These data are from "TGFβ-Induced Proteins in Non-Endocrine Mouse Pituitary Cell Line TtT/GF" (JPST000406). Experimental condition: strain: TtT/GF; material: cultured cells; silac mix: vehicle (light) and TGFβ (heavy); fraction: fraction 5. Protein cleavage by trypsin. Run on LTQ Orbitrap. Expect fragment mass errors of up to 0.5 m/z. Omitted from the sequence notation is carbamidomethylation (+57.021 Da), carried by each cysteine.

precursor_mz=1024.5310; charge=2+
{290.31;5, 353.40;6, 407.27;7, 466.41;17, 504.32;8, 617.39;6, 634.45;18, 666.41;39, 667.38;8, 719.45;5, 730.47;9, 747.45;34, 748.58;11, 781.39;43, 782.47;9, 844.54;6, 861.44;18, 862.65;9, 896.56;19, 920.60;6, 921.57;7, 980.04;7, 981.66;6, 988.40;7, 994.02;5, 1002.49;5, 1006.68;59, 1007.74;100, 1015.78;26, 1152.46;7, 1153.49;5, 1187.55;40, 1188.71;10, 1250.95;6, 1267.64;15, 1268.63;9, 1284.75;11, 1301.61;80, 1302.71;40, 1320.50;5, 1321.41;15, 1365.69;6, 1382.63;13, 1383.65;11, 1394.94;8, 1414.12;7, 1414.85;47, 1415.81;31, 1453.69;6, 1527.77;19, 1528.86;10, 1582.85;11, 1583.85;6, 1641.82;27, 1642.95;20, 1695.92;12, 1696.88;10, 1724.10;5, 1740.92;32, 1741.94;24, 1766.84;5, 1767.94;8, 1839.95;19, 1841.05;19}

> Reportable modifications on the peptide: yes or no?
Yes, the peptide has a heavy SILAC label on R18.

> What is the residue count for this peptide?
18 amino acid residues.

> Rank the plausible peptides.
1) HAVVNLINYQDDAELATR[Label:13C(6)] - 0.99

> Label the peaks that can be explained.
290.31: b3-H2O, 353.40: y3, 407.27: b4, 466.41: y4, 504.32: b5-NH3, 617.39: b6-NH3, 634.45: b6, 666.41: y6, 667.38: y6 13C, 719.45: a7, 730.47: b7-NH3, 747.45: b7, 748.58: b7 13C, 781.39: y7, 782.47: y7 13C, 844.54: b8-NH3, 861.44: b8, 896.56: y8, 920.60: y16++, 1015.78: p-H2O++, 1187.55: y10, 1188.71: y10 13C, 1267.64: b11, 1268.63: b11 13C, 1301.61: y11, 1302.71: y11 13C, 1365.69: b12-NH3, 1382.63: b12, 1383.65: b12 13C, 1414.85: y12, 1415.81: y12 13C, 1453.69: b13, 1527.77: y13, 1528.86: y13 13C, 1582.85: b14, 1583.85: b14 13C, 1641.82: y14, 1642.95: y14 13C, 1695.92: b15, 1696.88: b15 13C, 1740.92: y15, 1741.94: y15 13C, 1766.84: b16, 1839.95: y16, 1841.05: y16 13C

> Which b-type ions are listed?
b4, b6, b7, b8, b11, b12, b13, b14, b15 and b16.

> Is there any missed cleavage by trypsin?
Zero.

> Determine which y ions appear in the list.
y3, y4, y6, y7, y8, y10, y11, y12, y13, y14, y15 and y16.

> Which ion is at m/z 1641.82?
m/z 1641.82 is identified as y14, representing the last 14 residues (NLINYQDDAELATR), charge 1+.